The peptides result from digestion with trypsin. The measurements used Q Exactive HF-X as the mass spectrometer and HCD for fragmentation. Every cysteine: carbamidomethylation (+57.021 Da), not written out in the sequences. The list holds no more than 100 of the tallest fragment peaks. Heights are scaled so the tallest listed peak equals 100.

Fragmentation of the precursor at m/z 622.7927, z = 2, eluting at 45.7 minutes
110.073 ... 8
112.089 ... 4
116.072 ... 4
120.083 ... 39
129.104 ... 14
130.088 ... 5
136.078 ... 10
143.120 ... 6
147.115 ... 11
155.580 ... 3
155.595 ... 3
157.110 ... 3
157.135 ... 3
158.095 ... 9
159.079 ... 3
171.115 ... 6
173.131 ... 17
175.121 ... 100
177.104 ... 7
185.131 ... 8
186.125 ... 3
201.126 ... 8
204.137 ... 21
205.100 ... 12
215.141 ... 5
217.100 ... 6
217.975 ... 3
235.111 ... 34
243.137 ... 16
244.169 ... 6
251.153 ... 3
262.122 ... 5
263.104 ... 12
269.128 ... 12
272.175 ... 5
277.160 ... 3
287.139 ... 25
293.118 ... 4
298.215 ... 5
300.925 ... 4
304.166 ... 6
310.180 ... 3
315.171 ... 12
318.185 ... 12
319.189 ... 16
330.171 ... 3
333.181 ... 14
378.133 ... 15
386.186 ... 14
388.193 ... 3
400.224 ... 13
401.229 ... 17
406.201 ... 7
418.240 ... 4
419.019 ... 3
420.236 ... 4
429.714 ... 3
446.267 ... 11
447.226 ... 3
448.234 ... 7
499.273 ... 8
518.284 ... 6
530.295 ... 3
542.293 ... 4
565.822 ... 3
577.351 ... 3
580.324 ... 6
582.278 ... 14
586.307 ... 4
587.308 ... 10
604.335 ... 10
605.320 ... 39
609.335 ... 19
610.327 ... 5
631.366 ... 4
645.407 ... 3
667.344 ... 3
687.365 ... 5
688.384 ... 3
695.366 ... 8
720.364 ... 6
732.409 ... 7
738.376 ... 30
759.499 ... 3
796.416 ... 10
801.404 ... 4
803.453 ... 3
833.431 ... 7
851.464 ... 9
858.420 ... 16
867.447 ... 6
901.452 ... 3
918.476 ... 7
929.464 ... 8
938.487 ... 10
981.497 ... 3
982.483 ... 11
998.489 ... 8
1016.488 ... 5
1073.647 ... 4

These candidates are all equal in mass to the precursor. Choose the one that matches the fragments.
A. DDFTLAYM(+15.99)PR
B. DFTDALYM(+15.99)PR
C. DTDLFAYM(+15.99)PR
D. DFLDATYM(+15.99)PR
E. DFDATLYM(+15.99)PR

Choice E, DFDATLYM(+15.99)PR. Matches (b and y ions) = 5 for A, 6 for B, 3 for C, 5 for D and 9 for E.

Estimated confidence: secure, 99%
Peak identities:
112.089  immonium R-17
120.083  immonium F
136.078  immonium Y
157.110  y(1)-18
158.095  y(1)-17
175.121  y(1)
235.111  a(2)
263.104  b(2)
272.175  y(2)
378.133  b(3)
582.278  y(4)
631.366  y(5)-64
695.366  y(5)
732.409  y(6)-64
796.416  y(6)
803.453  y(7)-64
867.447  y(7)
918.476  y(8)-64
982.483  y(8)
Apparently also in the isolation window: FTHISTGGGASLEYLEGK, 3+, precursor 622.99. Ions: y(1) 147.115, y(2) 204.137, y(3) 333.181, b(3) 386.186, y(4) 446.267, b(4) 499.273, b(5) 586.307, y(5) 609.335, y(6) 738.376, b(8) 801.404, y(7) 851.464, b(9) 858.420, b(10) 929.464, b(11) 1016.488